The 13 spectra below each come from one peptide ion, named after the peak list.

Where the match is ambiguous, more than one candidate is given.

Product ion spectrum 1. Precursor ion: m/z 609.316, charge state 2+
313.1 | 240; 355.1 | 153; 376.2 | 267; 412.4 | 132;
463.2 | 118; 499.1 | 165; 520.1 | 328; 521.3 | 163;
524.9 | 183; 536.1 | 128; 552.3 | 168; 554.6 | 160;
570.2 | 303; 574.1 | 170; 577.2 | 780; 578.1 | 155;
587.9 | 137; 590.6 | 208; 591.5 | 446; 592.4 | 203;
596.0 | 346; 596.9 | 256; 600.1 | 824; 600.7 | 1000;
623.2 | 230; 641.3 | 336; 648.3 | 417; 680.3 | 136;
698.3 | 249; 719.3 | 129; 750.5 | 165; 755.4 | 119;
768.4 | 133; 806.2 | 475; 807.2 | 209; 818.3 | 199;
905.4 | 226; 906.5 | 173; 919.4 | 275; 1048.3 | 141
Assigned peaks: 376.2: y4 | 463.2: y5 +S | 520.1: y6 +G | 577.2: y7 +G | 648.3: y8 +A | 719.3: y9 +A | 806.2: y10 +S | 905.4: y11 +V | 313.1: b4 | 499.1: b6 +VS | 570.2: b7 +A | 641.3: b8 +A | 698.3: b9 +G | 755.4: b10 +G | 552.3: b7-H2O | 623.2: b8-H2O | 680.3: b9-H2O | 600.1: precursor-H2O 2+ | 578.1: y7 M+1 | 807.2: y10 M+1
Peptide matches: {"AAAVVSAAGGSGGSR": "firm"}
Bond coverage: 8 of 14
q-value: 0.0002
Order taken from the database: A1-V4, G12-R15

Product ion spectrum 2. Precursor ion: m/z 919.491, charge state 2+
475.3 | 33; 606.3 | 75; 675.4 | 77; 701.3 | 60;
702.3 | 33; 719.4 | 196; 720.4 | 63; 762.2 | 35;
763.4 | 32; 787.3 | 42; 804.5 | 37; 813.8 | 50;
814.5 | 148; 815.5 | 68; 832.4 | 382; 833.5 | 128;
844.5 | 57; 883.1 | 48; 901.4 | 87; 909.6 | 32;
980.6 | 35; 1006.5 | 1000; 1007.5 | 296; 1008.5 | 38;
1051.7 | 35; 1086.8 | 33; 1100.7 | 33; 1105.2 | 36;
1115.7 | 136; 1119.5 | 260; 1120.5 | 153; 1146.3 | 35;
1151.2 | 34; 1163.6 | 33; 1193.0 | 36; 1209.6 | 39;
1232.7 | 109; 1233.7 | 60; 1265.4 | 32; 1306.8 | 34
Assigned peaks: 675.4: y7 | 909.6: y9 +FS | 1006.5: y10 +P | 1119.5: y11 +L | 1232.7: y12 +L | 606.3: b5 | 719.4: b6 +L | 832.4: b7 +L | 1163.6: b10 +PFS | 475.3: b4-H2O | 701.3: b6-H2O | 814.5: b7-H2O | 804.5: a7 | 702.3: b6-H2O M+1 | 720.4: b6 M+1 | 815.5: b7-H2O M+1 | 833.5: b7 M+1 | 1007.5: y10 M+1 | 1120.5: y11 M+1 | 1233.7: y12 M+1
Peptide matches: {"LDYTLLLPFSGEGVTGR": "good"}
Bond coverage: 5 of 16
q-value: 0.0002
Order taken from the database: L1-L5, F9-S10, G11-R17

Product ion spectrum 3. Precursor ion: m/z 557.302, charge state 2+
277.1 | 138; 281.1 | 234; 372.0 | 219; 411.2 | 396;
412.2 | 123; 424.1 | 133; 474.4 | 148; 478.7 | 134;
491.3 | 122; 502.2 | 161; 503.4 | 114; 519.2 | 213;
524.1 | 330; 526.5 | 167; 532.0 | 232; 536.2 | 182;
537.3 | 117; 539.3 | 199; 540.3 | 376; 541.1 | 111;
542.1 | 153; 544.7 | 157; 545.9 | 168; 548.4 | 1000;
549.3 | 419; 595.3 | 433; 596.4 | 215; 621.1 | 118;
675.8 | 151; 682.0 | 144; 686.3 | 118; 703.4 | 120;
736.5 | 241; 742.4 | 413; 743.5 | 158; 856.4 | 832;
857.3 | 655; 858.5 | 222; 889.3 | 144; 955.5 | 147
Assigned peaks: 411.2: y3 +YTK | 524.1: y4 +L | 595.3: y5 +A | 742.4: y6 +F | 856.4: y7 +N | 955.5: y8 +V | 519.2: b5 | 703.4: b7 +AL | 502.2: b5-NH3 | 686.3: b7-NH3 | 372.0: b4 or y6 2+ | 548.4: precursor-H2O 2+ | 412.2: y3 M+1 | 596.4: y5 M+1 | 743.5: y6 M+1
Peptide matches: {"TGVNFALYTK": "firm"}
Bond coverage: 6 of 9
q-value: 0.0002
Order taken from the database: T1-G2, Y8-K10

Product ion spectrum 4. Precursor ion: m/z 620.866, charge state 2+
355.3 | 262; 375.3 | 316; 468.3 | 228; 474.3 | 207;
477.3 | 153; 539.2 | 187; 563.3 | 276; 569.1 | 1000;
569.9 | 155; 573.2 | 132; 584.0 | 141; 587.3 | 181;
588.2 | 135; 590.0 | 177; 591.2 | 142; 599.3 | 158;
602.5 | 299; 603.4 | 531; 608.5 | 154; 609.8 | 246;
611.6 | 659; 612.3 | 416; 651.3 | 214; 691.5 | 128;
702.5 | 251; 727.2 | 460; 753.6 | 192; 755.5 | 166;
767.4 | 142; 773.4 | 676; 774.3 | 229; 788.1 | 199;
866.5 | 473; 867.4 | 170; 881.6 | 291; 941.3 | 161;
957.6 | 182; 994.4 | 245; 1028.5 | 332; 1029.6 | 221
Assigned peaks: 375.3: y3 +NNK | 474.3: y4 +V | 587.3: y5 +L | 702.5: y6 +D | 773.4: y7 +A | 957.6: y9 +AI | 1028.5: y10 +A | 355.3: b4 | 468.3: b5 +I | 767.4: b8 +ADL | 866.5: b9 +V | 611.6: precursor-H2O 2+ | 774.3: y7 M+1 | 867.4: b9 M+1 | 1029.6: y10 M+1
Peptide matches: {"VLAAIADLVNNK": "firm"}
Bond coverage: 8 of 11
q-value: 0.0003
Order taken from the database: V1-L2, N10-K12

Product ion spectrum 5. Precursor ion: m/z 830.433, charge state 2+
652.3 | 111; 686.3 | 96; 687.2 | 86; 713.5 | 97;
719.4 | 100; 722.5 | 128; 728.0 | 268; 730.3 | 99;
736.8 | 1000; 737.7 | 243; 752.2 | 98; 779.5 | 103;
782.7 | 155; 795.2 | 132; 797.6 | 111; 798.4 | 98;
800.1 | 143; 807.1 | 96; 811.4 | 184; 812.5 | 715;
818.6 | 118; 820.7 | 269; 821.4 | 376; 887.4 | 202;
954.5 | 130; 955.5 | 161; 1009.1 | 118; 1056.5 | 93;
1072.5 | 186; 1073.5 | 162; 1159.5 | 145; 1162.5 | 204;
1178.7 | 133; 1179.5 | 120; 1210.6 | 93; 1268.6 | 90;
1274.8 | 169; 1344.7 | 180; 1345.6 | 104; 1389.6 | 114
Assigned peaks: 1178.7: y10 | 652.3: b7 | 821.4: precursor-H2O 2+ | 1179.5: y10 M+1
Peptide matches: {"GEPVVGIEYEAQLQK": "good"}
Bond coverage: 2 of 14
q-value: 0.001
Order taken from the database: G1-V5, G6-I7, E8-K15

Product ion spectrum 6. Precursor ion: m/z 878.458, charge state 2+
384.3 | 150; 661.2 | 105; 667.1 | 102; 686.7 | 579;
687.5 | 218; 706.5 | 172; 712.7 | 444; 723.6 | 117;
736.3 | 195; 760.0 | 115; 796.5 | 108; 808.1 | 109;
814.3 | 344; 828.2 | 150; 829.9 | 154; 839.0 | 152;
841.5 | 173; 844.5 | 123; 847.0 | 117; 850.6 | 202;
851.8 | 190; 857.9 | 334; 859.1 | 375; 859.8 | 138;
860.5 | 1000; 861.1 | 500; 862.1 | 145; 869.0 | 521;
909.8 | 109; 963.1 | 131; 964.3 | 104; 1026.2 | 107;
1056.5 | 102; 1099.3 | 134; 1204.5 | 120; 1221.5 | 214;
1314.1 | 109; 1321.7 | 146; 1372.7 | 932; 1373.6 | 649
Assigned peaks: 1204.5: y11 | 1372.7: y13 +PA | 686.7: y13 2+ | 384.3: b4 | 667.1: b7 +PAD | 841.5: b9 +SS | 1221.5: b13 | 736.3: b8-H2O or y14 2+ | 869.0: precursor-H2O 2+ | 1373.6: y13 M+1
Peptide matches: {"GQVVPADSSGPIIVC(cam)TR": "good"}
Bond coverage: 5 of 16
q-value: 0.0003
Order taken from the database: G1-V4, P5-A6, G10-I13, V14-R17

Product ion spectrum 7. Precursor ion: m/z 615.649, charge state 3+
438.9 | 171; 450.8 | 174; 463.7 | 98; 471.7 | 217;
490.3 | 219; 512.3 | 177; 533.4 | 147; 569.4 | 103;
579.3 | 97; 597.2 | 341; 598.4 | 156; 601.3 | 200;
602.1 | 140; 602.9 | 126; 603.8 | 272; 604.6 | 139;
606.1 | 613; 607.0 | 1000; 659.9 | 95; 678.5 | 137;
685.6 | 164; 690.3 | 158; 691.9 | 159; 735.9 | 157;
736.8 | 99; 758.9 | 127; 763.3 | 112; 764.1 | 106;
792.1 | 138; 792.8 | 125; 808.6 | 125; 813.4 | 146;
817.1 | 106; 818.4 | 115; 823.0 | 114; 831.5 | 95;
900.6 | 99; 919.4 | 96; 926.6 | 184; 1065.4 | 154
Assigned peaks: 490.3: y4 | 690.3: y6 +AE | 818.4: y7 +Q | 919.4: y8 +T | 817.1: y15 2+ | 512.3: b5 | 813.4: b8 +TEA | 926.6: b9 +I | 463.7: b9 2+ | 678.5: b13 2+ | 601.3: y5-H2O | 569.4: b11-H2O 2+
Peptide matches: {"LVEAVTEAITQAEPDMK": "good"}
Bond coverage: 7 of 16
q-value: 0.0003
Order taken from the database: L1-V2, E3-V5, T6-A8, A12-E13, P14-K17

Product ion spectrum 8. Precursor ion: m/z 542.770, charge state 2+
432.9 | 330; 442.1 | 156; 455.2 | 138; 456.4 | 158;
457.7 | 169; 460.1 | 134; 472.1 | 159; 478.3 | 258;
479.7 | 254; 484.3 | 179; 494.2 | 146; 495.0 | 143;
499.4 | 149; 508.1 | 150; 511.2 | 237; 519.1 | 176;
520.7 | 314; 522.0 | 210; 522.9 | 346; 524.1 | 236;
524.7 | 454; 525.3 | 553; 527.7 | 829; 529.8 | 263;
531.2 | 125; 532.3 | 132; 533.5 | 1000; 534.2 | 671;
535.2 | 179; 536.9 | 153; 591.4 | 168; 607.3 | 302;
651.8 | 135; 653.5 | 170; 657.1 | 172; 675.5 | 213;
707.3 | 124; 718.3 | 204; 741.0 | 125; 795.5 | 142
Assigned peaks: 478.3: y4 | 591.4: y5 +L | 795.5: y7 +GF | 494.2: b5 | 607.3: b6 +L | 533.5: precursor-H2O 2+
Peptide matches: {"DSSGFLSPFK": "good"}
Bond coverage: 3 of 9
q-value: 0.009
Order taken from the database: D1-S3, G4-F5, S7-K10

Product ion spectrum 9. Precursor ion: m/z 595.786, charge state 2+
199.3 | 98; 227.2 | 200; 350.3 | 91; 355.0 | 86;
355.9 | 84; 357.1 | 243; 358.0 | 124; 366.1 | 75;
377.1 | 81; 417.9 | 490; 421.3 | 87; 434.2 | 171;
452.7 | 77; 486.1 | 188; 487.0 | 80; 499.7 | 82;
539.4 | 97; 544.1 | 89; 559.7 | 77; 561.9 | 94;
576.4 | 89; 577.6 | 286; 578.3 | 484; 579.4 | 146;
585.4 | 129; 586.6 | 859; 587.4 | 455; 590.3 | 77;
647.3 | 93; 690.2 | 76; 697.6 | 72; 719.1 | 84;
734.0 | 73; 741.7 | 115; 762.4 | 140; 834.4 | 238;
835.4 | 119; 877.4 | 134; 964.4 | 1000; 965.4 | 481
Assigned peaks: 377.1: y3 +SDR | 434.2: y4 +G | 590.3: y6 +GV | 647.3: y7 +G | 762.4: y8 +D | 877.4: y9 +D | 964.4: y10 +S | 539.4: y11 2+ +L | 227.2: b2 +IL | 544.1: b5 +SDD | 199.3: a2 | 586.6: precursor-H2O 2+ | 965.4: y10 M+1
Peptide matches: {"ILSDDGGVGSDR": "firm"}
Bond coverage: 8 of 11
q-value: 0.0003
Order taken from the database: G7-V8, S10-R12

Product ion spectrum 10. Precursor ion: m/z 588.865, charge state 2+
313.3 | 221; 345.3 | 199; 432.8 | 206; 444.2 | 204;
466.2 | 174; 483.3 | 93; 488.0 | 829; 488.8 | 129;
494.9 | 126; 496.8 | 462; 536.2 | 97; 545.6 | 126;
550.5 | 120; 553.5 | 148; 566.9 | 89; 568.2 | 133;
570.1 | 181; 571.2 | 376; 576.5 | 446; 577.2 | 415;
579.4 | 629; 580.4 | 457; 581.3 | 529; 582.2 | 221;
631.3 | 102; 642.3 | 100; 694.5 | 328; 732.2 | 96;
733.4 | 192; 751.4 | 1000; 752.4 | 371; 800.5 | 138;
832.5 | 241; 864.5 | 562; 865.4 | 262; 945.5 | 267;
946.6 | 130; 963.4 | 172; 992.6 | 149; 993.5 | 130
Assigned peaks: 345.3: y3 +IGR | 444.2: y4 +V | 581.3: y5 +H | 694.5: y6 +L | 751.4: y7 +G | 864.5: y8 +L | 432.8: y8 2+ | 992.6: y9 +Q | 496.8: y9 2+ | 553.5: y10 2+ +L | 313.3: b3 +ALQ | 483.3: b5 +LG | 733.4: b7 +LH | 832.5: b8 +V | 945.5: b9 +I | 466.2: b5-NH3 | 582.2: y5 M+1 | 752.4: y7 M+1 | 865.4: y8 M+1 | 946.6: b9 M+1
Peptide matches: {"ALQLGLHVIGR": "firm"}
Bond coverage: 9 of 10
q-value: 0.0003
Order taken from the database: G10-R11

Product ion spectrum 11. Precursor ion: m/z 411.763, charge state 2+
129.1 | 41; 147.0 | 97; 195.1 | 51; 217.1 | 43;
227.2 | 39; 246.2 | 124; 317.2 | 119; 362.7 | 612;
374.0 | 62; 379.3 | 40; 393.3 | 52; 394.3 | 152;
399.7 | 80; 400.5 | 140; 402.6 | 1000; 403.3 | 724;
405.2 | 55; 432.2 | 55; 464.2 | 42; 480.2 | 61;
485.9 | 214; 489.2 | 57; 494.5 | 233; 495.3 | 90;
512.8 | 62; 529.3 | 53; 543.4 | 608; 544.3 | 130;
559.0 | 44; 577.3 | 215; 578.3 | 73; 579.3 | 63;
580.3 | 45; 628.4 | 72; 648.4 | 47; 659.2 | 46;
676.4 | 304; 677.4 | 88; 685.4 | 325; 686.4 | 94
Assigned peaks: 147.0: y1 +K | 246.2: y2 +V | 529.3: y5 +LGL | 628.4: y6 +V | 685.4: y7 +G | 195.1: b2 +HG | 464.2: b5 +VLG | 577.3: b6 +L | 676.4: b7 +V | 129.1: y1-H2O | 379.3: a4 | 648.4: a7 | 402.6: precursor-H2O 2+ | 578.3: b6 M+1 | 677.4: b7 M+1 | 686.4: y7 M+1
Peptide matches: {"HGVLGLVK": "firm"}
Bond coverage: 6 of 7
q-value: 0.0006
Order taken from the database: L4-G5

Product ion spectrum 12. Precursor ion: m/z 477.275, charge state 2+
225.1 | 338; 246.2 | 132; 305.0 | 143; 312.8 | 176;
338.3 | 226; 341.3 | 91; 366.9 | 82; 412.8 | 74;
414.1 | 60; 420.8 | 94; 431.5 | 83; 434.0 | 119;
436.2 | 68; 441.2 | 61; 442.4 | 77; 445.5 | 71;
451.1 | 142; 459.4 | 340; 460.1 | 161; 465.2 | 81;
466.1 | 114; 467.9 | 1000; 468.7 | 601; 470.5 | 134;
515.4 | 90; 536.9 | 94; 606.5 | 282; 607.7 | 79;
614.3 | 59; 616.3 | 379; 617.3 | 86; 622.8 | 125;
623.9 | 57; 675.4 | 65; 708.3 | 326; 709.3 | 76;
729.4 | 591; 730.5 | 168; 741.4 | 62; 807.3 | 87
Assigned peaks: 246.2: y2 +VK | 616.3: y5 +IQE | 729.4: y6 +I | 434.0: y7 2+ +H | 225.1: b2 +SH | 338.3: b3 +I | 451.1: b4 +I | 708.3: b6 +QE | 807.3: b7 +V | 467.9: precursor-H2O 2+ | 617.3: y5 M+1 | 709.3: b6 M+1 | 730.5: y6 M+1
Peptide matches: {"SHIIQEVK": "firm"}
Bond coverage: 6 of 7
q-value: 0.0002
Order taken from the database: Q5-E6

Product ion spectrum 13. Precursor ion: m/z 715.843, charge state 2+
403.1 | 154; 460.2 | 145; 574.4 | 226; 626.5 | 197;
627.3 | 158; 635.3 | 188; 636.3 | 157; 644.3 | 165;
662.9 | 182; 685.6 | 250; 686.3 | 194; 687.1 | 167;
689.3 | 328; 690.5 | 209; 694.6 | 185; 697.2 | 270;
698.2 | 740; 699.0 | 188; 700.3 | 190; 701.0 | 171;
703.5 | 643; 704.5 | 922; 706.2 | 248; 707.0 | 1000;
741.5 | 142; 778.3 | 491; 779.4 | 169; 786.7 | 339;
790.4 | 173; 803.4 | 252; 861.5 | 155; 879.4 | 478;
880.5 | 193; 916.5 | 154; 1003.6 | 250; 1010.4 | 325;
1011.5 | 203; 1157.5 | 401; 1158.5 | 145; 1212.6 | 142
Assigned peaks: 574.4: y5 | 778.3: y7 +GF | 879.4: y8 +T | 1010.4: y9 +M | 1157.5: y10 +F | 403.1: b3-H2O | 635.3: b5-H2O | 707.0: precursor-H2O 2+ | 779.4: y7 M+1 | 880.5: y8 M+1 | 1011.5: y9 M+1 | 1158.5: y10 M+1
Peptide matches: {"WSFMTGFADQLK": "good"}
Bond coverage: 5 of 11
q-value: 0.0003
Order taken from the database: W1-S2, G6-F7, A8-K12

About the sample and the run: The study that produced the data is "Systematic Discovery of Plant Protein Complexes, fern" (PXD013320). The origin of the sample is Ceratopteris richardii. Digest: trypsin. Instrument for these spectra: Orbitrap Fusion. Fragment masses are of low resolution, good to about 0.5 m/z.